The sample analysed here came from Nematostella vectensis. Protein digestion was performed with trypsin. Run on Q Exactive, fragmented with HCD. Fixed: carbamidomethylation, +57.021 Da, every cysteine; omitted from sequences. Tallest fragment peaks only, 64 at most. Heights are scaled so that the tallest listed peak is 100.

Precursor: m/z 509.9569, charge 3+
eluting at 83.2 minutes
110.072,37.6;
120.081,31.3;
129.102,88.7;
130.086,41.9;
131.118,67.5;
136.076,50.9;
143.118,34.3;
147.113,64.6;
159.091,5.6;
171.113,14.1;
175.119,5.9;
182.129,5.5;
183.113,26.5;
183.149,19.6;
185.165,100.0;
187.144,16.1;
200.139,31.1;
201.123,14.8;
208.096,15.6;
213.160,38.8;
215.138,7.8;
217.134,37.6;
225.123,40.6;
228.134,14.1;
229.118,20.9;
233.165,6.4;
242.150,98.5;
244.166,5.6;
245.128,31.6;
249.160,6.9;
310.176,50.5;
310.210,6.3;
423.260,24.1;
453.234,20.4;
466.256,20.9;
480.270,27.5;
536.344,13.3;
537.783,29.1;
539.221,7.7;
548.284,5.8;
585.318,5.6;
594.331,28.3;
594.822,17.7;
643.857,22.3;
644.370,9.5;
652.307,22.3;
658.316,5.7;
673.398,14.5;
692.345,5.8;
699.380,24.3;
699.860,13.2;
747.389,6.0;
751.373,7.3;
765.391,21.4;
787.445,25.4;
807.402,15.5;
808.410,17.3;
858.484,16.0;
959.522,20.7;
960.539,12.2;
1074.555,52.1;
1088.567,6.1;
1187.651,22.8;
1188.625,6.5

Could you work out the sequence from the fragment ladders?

Precursor at m/z 509.9569 and 3+, hence neutral mass 1526.849 Da.

Series: y; read from: C-terminus; start: water plus a proton (19.018):
y1 147.113: +128.095 = K
y2 310.176: +163.063 = Y
y3 423.260: +113.084 = L/I
y4 536.344: +113.084 = L/I
y5 673.398: +137.054 = H
y6 787.445: +114.047 = N
y7 858.484: +71.039 = A
y8 959.522: +101.038 = T
y9 1074.555: +115.033 = D
y10 1187.651: +113.096 = L/I
Gap between the last y ion and the whole peptide (MH+): 340.21 = a stretch that the mass alone does not identify

What the steps support is <gap 340.21>LDTANHLLYK; they leave the rest open. Each L may be isoleucine.

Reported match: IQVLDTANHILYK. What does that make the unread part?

340.21: IQV, 340.211 by calculation
The peptide's calculated mass is 1526.846 Da.

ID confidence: confident
Ions assigned: Imm-H at 110.072; y1-H2O at 129.102; y1-NH3 at 130.086; Imm-Y at 136.076; y1 at 147.113; int(VL-CO) at 185.165; int(QV-CO) at 200.139; int(LD-CO) at 201.123; int(VL) at 213.160; b2-NH3 at 225.123; int(QV) at 228.134; int(LD) at 229.118; b2 at 242.150; y2 at 310.176; y3 at 423.260; y8(2+) at 480.270; y4 at 536.344; y9(2+) at 537.783; y10-H2O(2+) at 585.318; y10(2+) at 594.331; y11(2+) at 643.857; y5 at 673.398; y12-NH3(2+) at 699.380; y6 at 787.445; y7 at 858.484; y8 at 959.522; y9 at 1074.555; b10-NH3 at 1088.567; y10 at 1187.651